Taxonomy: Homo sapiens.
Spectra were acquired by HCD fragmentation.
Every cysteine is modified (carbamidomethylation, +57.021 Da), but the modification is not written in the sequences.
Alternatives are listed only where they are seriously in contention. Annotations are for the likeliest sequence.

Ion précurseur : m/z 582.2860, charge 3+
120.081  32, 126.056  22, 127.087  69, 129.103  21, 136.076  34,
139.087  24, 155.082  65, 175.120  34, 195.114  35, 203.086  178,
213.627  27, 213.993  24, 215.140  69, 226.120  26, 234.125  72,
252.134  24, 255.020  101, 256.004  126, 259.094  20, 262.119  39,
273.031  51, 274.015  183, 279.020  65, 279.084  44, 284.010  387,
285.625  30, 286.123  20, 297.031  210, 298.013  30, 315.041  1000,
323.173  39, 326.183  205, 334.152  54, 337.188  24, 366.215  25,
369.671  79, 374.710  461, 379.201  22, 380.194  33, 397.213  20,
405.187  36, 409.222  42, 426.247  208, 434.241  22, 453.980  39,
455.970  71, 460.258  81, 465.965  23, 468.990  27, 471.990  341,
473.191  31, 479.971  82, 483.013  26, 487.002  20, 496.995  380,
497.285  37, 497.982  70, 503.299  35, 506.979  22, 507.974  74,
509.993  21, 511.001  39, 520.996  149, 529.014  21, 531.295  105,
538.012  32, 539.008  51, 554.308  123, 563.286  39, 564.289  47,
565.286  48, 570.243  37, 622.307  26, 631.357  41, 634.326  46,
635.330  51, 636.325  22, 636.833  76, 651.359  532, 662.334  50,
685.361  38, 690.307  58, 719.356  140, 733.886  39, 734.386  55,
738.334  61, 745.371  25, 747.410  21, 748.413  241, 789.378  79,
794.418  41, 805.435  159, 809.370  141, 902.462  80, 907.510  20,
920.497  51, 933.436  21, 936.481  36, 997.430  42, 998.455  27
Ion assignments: 175.120 [y1+] | 426.247 [y4+] | 213.627 [y4++] | 497.285 [y5+] | 554.308 [y6+] | 651.359 [y7+] | 326.183 [y7++] | 748.413 [y8+] | 374.710 [y8++] | 805.435 [y9+] | 936.481 [y10+] | 636.833 [y14++] | 685.361 [y15++] | 733.886 [y16++] | 279.084 [b2+] | 473.191 [b4+] | 570.243 [b5+] | 738.334 [b7+] | 809.370 [b8+] | 997.430 [b10+] | 409.222 [y4-NH3+] | 745.371 [b8-CH4SO+] | 933.436 [b10-CH4SO+] | 226.120 [PGA internal] | 252.134 [GPP internal] | 286.123 [MGP internal] | 323.173 [PPGA internal] | 337.188 [PPAA internal] | 434.241 [PPPAA internal] | 460.258 [PPPPA internal] | 531.295 [PPPPAA internal] | 565.286 [PPPAAM internal] | 734.386 [y16++ M+1]
Best candidate: M[Oxidation]MPPPPAAMGPPGAPPGR
Match probability: 70%
Other possibilities: MM[Oxidation]PPPPAAMGPPGAPPGR, 25%
These differ only in where the modification sits.
Precursor neutral mass: 1743.836 Da